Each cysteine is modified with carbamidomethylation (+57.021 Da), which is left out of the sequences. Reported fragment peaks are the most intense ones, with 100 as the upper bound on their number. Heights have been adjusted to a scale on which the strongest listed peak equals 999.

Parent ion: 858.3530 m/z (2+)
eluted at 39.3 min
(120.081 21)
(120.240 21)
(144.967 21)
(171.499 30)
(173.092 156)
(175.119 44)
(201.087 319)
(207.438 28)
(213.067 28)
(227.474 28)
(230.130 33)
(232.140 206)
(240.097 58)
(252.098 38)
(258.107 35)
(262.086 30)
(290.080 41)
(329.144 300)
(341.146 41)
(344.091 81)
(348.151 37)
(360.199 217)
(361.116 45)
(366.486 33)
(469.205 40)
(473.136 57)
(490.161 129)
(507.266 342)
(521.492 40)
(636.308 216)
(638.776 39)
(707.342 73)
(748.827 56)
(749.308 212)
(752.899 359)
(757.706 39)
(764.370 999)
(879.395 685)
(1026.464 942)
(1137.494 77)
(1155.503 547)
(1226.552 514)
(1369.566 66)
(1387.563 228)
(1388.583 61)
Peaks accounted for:
y1 +R: 175.119
y2 +G: 232.140
y3 +Q: 360.199
y4 +F: 507.266
y5 +E: 636.308
y6 +A: 707.342
y7 +G: 764.370
y8 +D: 879.395
y9 +F: 1026.464
y10 +E: 1155.503
y11 +A: 1226.552
b2 +AE: 201.087
b4 +Q[+0.9840]C: 490.161
y10-H2O: 1137.494
y12-NH3: 1369.566
y13-H2O++: 749.308
b4-NH3: 473.136
a2: 173.092
int GAE-H2O: 240.097
int GAE: 258.107
int Q[+0.9840]C-CO: 262.086
int Q[+0.9840]C: 290.080
int Q[+0.9840]CA: 361.116
F immonium: 120.081
Top candidate: AEQ[+0.9840]CAEFDGAEFQGR [95%]
Modified residues: deamidation on Q3
Elemental formula: C71H102N20O28S
Precursor mass error: +1.2 ppm
Intensity explained: 79%
Protein: Papilin (PAPLN, O95428)
Protein positions: 88-102
Residues whose order the peaks leave open: A1-E2, Q3-C4

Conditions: This sample is of Homo sapiens origin. The digesting enzyme was trypsin. Fragmentation mode: HCD.